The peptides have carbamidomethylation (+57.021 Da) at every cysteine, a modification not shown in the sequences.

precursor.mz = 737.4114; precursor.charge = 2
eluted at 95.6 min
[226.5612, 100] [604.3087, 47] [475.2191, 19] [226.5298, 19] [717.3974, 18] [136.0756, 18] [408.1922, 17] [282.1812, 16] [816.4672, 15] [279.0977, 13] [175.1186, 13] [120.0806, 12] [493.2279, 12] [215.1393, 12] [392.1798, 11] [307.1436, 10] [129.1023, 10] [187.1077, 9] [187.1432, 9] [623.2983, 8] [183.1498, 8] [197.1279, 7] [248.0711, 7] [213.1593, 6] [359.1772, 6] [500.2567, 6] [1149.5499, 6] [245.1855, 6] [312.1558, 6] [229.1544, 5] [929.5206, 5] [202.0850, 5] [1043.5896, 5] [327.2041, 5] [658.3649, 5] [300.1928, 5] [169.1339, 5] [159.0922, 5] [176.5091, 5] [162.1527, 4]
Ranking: {"VSLMNLVIPVTCK": "almost certain"}
Mods: only the fixed ones | Theoretical neutral mass: 1472.8095 Da | Precursor mass error: -0.8 ppm | Share of listed intensity explained: 34% | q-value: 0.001 | Source protein: Sugar ABC transporter substrate-binding protein (CBS1_02555, A0ABX5QQX7) | Species: Fervidobacterium changbaicum
Assignments: [(129.10, "y1-18"), (187.11, "b2"), (282.18, "b3-18"), (300.19, "b3"), (307.14, "y2"), (327.20, "int. NLV"), (359.18, "int. LMN"), (408.19, "y3"), (604.31, "y5"), (658.36, "b6"), (717.40, "y6"), (816.47, "y7"), (1043.59, "y9")]

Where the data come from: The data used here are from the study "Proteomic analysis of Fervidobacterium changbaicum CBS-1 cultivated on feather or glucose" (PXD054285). The sample analysed here came from Fervidobacterium changbaicum. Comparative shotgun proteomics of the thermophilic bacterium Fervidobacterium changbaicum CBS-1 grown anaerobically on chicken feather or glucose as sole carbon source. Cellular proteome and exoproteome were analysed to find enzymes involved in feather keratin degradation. Sample conditions: strain: CBS-1; genome: CP026721. The peptides result from digestion with trypsin. MS used: Orbitrap Exploris 480.